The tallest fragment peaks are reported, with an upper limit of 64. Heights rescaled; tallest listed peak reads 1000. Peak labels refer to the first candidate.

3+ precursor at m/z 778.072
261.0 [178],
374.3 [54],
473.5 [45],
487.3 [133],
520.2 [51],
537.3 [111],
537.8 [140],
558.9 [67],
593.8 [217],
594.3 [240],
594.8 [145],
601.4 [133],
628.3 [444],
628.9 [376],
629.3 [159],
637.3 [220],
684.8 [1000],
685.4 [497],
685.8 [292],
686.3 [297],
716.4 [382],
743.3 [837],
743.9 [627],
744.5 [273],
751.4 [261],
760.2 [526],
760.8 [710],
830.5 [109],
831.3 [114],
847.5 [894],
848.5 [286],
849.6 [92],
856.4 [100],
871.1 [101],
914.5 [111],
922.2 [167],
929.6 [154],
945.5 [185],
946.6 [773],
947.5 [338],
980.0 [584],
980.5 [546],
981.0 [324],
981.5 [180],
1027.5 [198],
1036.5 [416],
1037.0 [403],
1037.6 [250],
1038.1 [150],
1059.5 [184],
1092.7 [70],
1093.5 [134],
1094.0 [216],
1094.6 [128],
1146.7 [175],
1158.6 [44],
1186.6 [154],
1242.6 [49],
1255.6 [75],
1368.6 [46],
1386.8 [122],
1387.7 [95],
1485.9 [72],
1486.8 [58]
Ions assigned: y2 (261.0); y3 (374.3); y4 (487.3); b10++ (594.3); y5 (601.4); b11-H2O++ (628.3); b11++ (637.3); b12-H2O++ (684.8); y6 (716.4); b13++ (743.3); y7-NH3 (830.5); y7 (847.5); y7 isotope (848.5); b16-H2O++ (914.5); b8 (945.5); y8 (946.6); y8 isotope (947.5); b17++ (980.0); b18-H2O++ (1027.5); b18++ (1036.5); y9 (1059.5); b19++ (1094.0); y10 (1146.7); a10 (1158.6); b10 (1186.6); y11-NH3 (1242.6); b11-H2O (1255.6); b12-H2O (1368.6); b12 (1386.8); b13 (1485.9); b13 isotope (1486.8)
Potential peptides: {"VSNQQM[+15.9949]LQQLSLVMDNLINK": "99%"}
Modifications: oxidation on M6
Chemical formula: C98H170N28O33S2
Share of listed intensity explained: 53%
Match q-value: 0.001
Source protein: General transcription and DNA repair factor IIH subunit TFB1 (TFB1, P32776)
Organism: Saccharomyces cerevisiae
Observed mass: 2331.194 Da
Order not fixed by the main ion series: V1-Q8, Q9-L10

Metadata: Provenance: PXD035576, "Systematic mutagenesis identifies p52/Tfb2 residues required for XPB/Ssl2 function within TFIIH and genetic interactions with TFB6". Sample organism: Saccharomyces cerevisiae. Sample conditions: material: Rad3-protein A immunoprecipitate (TFIIH) from whole-cell extract; medium: CSM minus leucine; extract: IgG pull-down, TEV elution, trypsin digest. Protein cleavage by trypsin. The mass spectrometer was Orbitrap Eclipse. Low-resolution MS/MS; allow 0.5 m/z on fragment masses.